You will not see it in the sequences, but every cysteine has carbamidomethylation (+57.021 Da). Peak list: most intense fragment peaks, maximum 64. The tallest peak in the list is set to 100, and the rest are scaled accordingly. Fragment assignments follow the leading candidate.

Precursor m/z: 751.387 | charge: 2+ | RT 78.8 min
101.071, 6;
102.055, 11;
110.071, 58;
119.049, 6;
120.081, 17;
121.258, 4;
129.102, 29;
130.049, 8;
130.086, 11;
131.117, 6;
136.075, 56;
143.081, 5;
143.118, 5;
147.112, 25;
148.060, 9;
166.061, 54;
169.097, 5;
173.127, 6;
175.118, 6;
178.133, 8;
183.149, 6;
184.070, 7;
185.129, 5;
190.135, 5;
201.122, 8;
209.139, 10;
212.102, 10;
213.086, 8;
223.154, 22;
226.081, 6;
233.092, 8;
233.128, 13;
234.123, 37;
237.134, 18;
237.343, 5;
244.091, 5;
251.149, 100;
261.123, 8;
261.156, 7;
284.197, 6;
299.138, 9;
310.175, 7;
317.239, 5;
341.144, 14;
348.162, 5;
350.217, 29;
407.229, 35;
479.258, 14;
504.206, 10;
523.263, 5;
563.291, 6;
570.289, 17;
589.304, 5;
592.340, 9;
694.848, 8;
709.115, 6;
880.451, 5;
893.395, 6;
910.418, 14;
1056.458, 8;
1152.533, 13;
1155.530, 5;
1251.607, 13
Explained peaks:
147.112	y1 +K
310.175	y2 +Y
407.229	y3 +P
570.289	y4 +Y
910.418	y7 +PNE
1251.607	y10 +VEL
694.848	y11(2+) +H
251.149	b2 +IH
350.217	b3 +V
479.258	b4 +E
592.340	b5 +L
129.102	y1-18
130.086	y1-17
893.395	y7-17
223.154	a2
209.139	int(HV-28)
212.102	int(PN)
226.081	int(NE-18)
233.128	int(YP-28)
237.134	int(HV)
244.091	int(NE)
261.123	int(YP)
341.144	int(PNE)
504.206	int(PNEY)
102.055	immonium E
110.071	immonium H
136.075	immonium Y
Ranked matches:
1) IHVELPNEYPYK	99%
PTMs: none
Share of listed intensity explained: 64%
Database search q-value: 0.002
Measured neutral mass: 1500.759 Da
Order not shown by the fragments: P6-E8

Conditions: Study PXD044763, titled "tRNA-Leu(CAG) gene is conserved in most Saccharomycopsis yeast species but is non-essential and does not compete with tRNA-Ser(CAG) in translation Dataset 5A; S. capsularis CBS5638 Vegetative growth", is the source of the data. Species: Saccharomycopsis capsularis. Sample conditions: strain: CBS5638; material: cells; time: 3 days (vegetative growth); medium: YPD agar. enzyme=trypsin. Peptides were fragmented with HCD and the spectra were recorded on Q Exactive.